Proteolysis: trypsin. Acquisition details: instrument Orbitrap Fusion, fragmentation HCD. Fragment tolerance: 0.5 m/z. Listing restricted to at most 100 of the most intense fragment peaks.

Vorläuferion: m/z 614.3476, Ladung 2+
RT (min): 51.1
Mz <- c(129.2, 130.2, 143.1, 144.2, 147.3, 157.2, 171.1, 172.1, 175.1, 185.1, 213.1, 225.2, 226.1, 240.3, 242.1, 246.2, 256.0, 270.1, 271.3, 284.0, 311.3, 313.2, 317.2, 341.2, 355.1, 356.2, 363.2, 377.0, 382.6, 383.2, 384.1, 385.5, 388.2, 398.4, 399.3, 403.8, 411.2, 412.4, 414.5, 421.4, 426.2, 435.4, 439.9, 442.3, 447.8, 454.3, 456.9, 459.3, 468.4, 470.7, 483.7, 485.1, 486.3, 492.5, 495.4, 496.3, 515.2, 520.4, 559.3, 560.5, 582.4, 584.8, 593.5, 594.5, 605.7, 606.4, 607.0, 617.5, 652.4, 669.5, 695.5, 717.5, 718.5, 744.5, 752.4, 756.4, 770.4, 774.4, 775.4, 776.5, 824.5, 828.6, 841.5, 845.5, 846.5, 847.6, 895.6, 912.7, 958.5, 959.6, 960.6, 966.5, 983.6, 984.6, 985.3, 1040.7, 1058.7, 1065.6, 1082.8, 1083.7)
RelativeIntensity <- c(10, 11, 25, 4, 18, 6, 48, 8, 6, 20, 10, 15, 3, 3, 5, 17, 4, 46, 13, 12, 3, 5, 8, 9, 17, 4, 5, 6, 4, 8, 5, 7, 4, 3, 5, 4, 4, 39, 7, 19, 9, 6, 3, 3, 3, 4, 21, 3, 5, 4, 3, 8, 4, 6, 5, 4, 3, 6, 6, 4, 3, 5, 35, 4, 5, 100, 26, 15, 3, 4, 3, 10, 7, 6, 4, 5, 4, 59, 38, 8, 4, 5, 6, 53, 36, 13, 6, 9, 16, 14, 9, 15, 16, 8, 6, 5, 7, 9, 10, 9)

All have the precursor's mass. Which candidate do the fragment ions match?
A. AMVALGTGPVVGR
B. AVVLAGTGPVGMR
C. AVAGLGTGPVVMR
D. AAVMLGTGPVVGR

B; AVVLAGTGPVGMR. Tally of matched b and y ions: 3 for A, 12 for B, 4 for C and 5 for D.

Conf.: 99%
Assigned peaks: 175.1 = y1, 363.2 = y3, 559.3 = y5, 717.5 = y7, 774.4 = y8, 845.5 = y9, 958.5 = y10, 171.1 = b2, 270.1 = b3, 383.2 = b4, 454.3 = b5, 669.5 = b8, 157.2 = y1-H2O, 756.4 = y8-H2O, 143.1 = a2, 775.4 = y8 iso1, 846.5 = y9 iso1